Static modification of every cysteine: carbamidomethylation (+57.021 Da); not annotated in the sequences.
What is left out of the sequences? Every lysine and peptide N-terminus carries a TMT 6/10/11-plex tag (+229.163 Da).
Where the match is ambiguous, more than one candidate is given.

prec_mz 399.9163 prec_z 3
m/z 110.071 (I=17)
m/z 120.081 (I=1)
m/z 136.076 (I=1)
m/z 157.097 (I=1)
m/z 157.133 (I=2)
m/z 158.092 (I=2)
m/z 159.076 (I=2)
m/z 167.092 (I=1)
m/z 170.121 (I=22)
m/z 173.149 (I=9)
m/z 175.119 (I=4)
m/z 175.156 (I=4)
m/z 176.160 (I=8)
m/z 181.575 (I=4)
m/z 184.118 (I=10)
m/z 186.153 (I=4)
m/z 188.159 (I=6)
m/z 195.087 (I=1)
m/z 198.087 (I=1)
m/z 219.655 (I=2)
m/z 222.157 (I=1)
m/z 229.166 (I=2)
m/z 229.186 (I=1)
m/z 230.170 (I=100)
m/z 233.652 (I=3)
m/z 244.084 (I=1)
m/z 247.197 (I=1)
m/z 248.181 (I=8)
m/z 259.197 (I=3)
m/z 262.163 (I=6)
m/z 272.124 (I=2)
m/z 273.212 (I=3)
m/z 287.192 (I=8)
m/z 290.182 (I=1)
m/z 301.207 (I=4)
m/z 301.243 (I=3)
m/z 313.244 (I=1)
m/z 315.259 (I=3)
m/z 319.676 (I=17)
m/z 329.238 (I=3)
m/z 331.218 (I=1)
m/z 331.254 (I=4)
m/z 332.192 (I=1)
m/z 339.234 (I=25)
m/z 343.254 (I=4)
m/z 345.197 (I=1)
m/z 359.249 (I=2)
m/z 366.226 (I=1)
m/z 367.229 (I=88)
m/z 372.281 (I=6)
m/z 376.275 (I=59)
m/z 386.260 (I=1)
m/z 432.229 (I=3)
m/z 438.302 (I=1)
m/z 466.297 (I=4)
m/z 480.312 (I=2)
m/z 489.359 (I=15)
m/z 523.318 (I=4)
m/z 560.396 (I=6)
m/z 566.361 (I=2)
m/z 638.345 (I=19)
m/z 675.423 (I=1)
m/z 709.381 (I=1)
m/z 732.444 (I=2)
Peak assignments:
y1+ 376.275
y2+ 489.359
y3+ 560.396
y4+ 675.423
y5+ 732.444
b1+ 367.229
b1++ 184.118
b2+ 466.297
b2++ 233.652
b3+ 523.318
b3++ 262.163
b4+ 638.345
b4++ 319.676
b5+ 709.381
y1-NH3+ 359.249
a1+ 339.234
a2+ 438.302
internal VG 157.097
internal VGD 272.124
immonium H 110.071
cleaved tag 230.170
Leading candidate: HVGDALK
Posterior probability: 0.99
PTMs: only the fixed ones | Molecular formula: C48[13C]8H94N12[15N]2O14 | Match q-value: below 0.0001 | Measured neutral mass: 1196.727 Da | Residues the ladder does not order: none

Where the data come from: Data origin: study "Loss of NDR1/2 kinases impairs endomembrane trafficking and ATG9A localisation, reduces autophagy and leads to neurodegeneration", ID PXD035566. The origin of the sample is Mus musculus. Cleaved with trypsin. Run on Orbitrap Eclipse, fragmented with HCD.